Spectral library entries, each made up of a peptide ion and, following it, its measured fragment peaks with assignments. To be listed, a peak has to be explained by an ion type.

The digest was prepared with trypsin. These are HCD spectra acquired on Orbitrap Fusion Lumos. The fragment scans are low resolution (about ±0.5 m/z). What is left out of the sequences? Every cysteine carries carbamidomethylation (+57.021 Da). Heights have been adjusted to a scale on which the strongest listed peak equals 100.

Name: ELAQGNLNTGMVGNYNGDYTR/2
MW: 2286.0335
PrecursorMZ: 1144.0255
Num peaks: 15
442.22 37 b4
611.31 32 y5
613.41 29 b6
724.52 38 y13++
725.39 35 y6
888.57 40 y7
1059.52 100 y9
1060.52 62 y9 isotope
1158.60 46 y10
1210.53 29 b12-H2O
1346.68 42 y12
1347.60 37 y12 isotope
1545.76 27 b15-NH3
1561.70 49 y14
1562.67 47 y14 isotope
Conf.: 0.99

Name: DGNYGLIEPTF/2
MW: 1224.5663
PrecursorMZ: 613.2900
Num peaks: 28
166.18 35 y1
173.10 9 b2
249.18 13 y2-H2O
267.20 64 y2
269.11 8 b3-H2O
287.18 34 b3
346.25 31 y3-H2O
364.28 100 y3
365.25 15 y3 isotope
422.24 9 a4
450.19 11 b4
475.28 9 y4-H2O
490.22 23 b5-NH3
491.20 5 b5-NH3 isotope
493.35 13 y4
507.25 12 b5
592.31 6 a6
602.37 10 b6-H2O
603.29 48 b6-NH3
620.33 24 b6
621.33 7 b6 isotope
715.45 6 b7-H2O
716.39 21 b7-NH3
717.34 6 b7-NH3 isotope
733.37 11 b7
845.41 15 b8-NH3
846.38 6 b8-NH3 isotope
862.47 7 b8
Conf.: 0.99

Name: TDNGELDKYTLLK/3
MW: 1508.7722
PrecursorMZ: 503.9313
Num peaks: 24
189.07 22 a2
199.18 7 b2-H2O
217.15 23 b2
260.23 17 y2
373.28 10 y3 or b7++
383.37 6 y6++
440.97 5 y7++
474.38 12 y4
497.61 20 y8++
590.53 45 y10++
619.44 4 y5-H2O
630.22 12 b6
637.46 20 y5
647.63 100 y11++
705.11 85 y12++
765.57 11 y6
766.52 5 y6 isotope
880.61 21 y7
881.54 10 y7 isotope
993.62 23 y8
994.66 12 y8 isotope
1036.56 5 b9
1122.68 5 y9
1179.68 5 y10
Conf.: 0.99